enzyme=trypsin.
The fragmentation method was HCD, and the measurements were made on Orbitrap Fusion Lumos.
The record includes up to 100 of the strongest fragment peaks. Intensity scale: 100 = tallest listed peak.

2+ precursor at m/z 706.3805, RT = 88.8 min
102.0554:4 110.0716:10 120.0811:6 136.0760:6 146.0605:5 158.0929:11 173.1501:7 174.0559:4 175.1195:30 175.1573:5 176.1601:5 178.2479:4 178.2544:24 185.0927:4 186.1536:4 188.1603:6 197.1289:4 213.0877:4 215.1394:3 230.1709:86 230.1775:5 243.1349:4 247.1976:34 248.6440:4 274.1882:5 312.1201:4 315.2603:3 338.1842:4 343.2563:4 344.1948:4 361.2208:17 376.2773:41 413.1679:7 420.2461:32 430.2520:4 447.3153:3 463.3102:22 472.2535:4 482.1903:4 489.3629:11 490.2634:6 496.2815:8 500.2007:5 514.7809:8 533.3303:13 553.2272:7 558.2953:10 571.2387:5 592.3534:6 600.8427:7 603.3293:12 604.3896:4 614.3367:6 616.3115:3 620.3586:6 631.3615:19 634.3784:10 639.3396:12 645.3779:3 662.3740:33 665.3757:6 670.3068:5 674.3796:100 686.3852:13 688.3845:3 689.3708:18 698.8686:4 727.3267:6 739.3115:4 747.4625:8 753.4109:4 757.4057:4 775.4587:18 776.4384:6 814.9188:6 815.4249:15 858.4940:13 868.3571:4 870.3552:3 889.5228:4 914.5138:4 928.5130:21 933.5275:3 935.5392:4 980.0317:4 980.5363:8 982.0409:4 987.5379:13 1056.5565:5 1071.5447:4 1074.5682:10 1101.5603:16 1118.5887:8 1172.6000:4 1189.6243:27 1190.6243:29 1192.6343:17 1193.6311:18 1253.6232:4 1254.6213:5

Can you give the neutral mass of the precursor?
1410.746 Da, where the mass equals 2 times (m/z − 1.00728).

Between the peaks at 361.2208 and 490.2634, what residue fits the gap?
The two peaks differ by 129.0426; this matches glutamate (E), residue mass 129.0426.

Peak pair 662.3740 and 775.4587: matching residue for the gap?
Taking the difference yields 113.0847, in agreement with leucine or isoleucine (L/I), residue mass 113.0841.

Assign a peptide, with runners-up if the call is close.
1. [TMT6plex]-W[Trp->Kynurenin]LELM[Oxidation]ESVR: 0.90

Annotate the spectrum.
prec-CH4SO++ 674.3796; tag ion 230.1709; b3 662.3740; b1 420.2461; y1 175.1195; y8-CH4SO 928.5130; b4 775.4587; y3 361.2208; y7-CH4SO 815.4249; b5-CH4SO 858.4940; b6-CH4SO 987.5379; y6-CH4SO 686.3852; b2 533.3303; y1-NH3 158.0929; a3 634.3784; b7-CH4SO 1074.5682; a4 747.4625; y4 490.2634; y2 274.1882; y4-H2O 472.2535; Imm-E 102.0554; y3-NH3 344.1948

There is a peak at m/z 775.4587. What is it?
What appears at m/z 775.4587 is b4, namely the first 4 residues (WLEL), charge 1+.